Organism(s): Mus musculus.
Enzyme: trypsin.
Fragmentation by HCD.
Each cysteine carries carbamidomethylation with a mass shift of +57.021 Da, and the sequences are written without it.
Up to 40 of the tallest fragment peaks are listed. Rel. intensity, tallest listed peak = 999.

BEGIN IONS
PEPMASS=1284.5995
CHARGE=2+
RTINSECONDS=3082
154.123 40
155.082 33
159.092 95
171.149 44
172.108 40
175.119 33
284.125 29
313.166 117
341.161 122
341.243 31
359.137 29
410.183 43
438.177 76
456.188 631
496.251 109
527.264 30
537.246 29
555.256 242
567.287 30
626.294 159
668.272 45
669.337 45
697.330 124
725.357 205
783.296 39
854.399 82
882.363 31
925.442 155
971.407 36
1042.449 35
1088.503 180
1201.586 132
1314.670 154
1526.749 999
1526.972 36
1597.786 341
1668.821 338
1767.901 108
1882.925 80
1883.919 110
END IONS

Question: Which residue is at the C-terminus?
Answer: Arginine [R].

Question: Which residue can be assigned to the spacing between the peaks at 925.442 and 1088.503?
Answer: A gap of 163.061 fits tyrosine (Y), residue mass 163.063.

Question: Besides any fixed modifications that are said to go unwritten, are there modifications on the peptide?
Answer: Negative.

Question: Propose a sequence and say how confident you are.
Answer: ESEPGWDVAAPDLLYAEGTAAYSR
Certainty: 0.99

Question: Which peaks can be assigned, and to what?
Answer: 155.082 is int(PG), 159.092 is immonium W, 175.119 is y1, 284.125 is int(EPG), 341.161 is int(PGW), 359.137 is int(GWD), 456.188 is int(PGWD), 496.251 is y4, 555.256 is int(PGWDV), 567.287 is y5, 626.294 is int(PGWDVA), 668.272 is b6-H2O, 725.357 is y7, 783.296 is b7-H2O, 854.399 is y8, 882.363 is b8-H2O, 925.442 is y9, 971.407 is b9, 1042.449 is b10, 1088.503 is y10, 1201.586 is y11, 1314.670 is y12, 1526.749 is y14, 1597.786 is y15, 1668.821 is y16, 1767.901 is y17, 1882.925 is y18, 1883.919 is y18 isotope

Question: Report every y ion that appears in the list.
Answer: y1, y4, y5, y7, y8, y9, y10, y11, y12, y14, y15, y16, y17 and y18.

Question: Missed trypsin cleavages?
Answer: No missed sites.

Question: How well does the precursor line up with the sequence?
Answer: The calculated value is m/z 1284.5981, and the resulting error is +1.1 ppm.

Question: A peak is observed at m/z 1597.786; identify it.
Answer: The m/z 1597.786 peak is y15, meaning the last 15 residues (APDLLYAEGTAAYSR), charge 1+.